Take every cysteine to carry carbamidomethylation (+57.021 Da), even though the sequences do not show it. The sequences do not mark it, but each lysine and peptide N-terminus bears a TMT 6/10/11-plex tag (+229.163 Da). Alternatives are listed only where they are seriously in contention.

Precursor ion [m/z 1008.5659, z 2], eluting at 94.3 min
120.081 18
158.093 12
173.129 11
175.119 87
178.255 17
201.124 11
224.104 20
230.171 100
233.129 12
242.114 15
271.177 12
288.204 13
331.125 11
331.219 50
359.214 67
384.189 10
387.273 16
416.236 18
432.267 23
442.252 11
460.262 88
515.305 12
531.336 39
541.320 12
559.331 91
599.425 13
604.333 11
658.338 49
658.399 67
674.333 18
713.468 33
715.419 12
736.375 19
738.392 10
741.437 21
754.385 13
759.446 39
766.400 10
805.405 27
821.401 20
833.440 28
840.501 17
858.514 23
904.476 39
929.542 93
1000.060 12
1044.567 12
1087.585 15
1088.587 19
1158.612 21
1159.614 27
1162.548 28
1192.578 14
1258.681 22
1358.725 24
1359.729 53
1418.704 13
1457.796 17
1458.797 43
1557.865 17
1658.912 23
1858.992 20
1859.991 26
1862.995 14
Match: ETVVTVNDSENLVVLR
Match probability: 99%
Formula: C84[13C]4H151N22[15N]O30 | Monoisotopic mass: 2015.1102 Da | Matched intensity: 63% | Backbone bonds with an ion: 13 of 15 | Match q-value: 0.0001 | Taxon: Desulfitobacterium hafniense | Order taken from the database: S9-E10, L12-V13
Peak annotations:
120.081 18 unassigned
158.093 12 y1-NH3
173.129 11 internal TV-CO
175.119 87 y1
178.255 17 unassigned
201.124 11 internal TV
224.104 20 unassigned
230.171 100 cleaved tag
233.129 12 unassigned
242.114 15 unassigned
271.177 12 y2-NH3
288.204 13 y2
331.125 11 internal SEN
331.219 50 a1
359.214 67 b1
384.189 10 unassigned
387.273 16 y3
416.236 18 unassigned
432.267 23 a2
442.252 11 b2-H2O
460.262 88 b2
515.305 12 unassigned
531.336 39 a3
541.320 12 b3-H2O
559.331 91 b3
599.425 13 y5
604.333 11 unassigned
658.338 49 unassigned
658.399 67 b4
674.333 18 unassigned
713.468 33 y6
715.419 12 unassigned
736.375 19 unassigned
738.392 10 unassigned
741.437 21 b5-H2O
754.385 13 unassigned
759.446 39 b5
766.400 10 unassigned
805.405 27 unassigned
821.401 20 unassigned
833.440 28 unassigned
840.501 17 b6-H2O
858.514 23 b6
904.476 39 unassigned
929.542 93 y8
1000.060 12 precursor-NH3++
1044.567 12 y9
1087.585 15 b8
1088.587 19 b8 iso1
1158.612 21 y10
1159.614 27 y10 iso1
1162.548 28 unassigned
1192.578 14 unassigned
1258.681 22 unassigned
1358.725 24 y12
1359.729 53 unassigned
1418.704 13 unassigned
1457.796 17 y13
1458.797 43 unassigned
1557.865 17 unassigned
1658.912 23 unassigned
1858.992 20 unassigned
1859.991 26 unassigned
1862.995 14 unassigned

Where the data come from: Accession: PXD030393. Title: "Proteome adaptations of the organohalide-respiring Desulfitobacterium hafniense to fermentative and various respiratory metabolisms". The sample was taken from Desulfitobacterium hafniense DCB-2. The sample: strain: DCB-2; material: cells; extract: OFF-Gel peptide fraction; fraction: 01. The enzyme used for digestion was trypsin. The instrument in this experiment was Orbitrap Fusion Lumos; ions were fragmented by HCD.